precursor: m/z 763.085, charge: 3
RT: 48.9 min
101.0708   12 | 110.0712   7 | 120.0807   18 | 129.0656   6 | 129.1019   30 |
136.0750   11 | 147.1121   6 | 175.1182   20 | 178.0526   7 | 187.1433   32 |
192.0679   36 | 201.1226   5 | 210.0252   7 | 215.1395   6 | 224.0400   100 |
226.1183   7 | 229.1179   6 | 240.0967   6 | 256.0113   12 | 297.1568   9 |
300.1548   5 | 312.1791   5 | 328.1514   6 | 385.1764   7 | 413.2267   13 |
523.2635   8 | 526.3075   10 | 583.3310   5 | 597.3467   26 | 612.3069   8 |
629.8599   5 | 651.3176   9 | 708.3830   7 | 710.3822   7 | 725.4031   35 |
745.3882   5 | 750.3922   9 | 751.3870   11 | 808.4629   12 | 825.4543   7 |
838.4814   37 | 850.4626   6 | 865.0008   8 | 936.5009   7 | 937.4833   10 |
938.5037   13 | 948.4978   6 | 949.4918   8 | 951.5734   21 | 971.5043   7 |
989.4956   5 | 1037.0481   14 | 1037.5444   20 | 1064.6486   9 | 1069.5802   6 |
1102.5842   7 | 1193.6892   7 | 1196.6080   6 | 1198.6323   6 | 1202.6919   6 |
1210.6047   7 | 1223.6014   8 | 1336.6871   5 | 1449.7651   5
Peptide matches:
  KLGYTFQQQELLLQALTHR, probability 90%
Modified residues: none | Formula: C104H167N29O29 | Bonds covered: 11 of 18 | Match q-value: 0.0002 | Measured neutral mass: 2286.233 Da | Residues the ladder does not order: K1-F6
Peak identities: immonium Q = 101.0708 | immonium H = 110.0712 | immonium F = 120.0807 | immonium Y = 136.0750 | y1 = 175.1182 | y2 = 312.1791 | y3 = 413.2267 | y4 = 526.3075 | y5 = 597.3467 | b10(2+) = 612.3069 | y6-17 = 708.3830 | b6 = 710.3822 | y6 = 725.4031 | y7 = 838.4814 | b8-18 = 948.4978 | b8-17 = 949.4918 | y8 = 951.5734 | y9 = 1064.6486 | y10 = 1193.6892 | b10 = 1223.6014 | b11 = 1336.6871 | b12 = 1449.7651

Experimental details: The protease here was trypsin. The instrument was Q Exactive HF.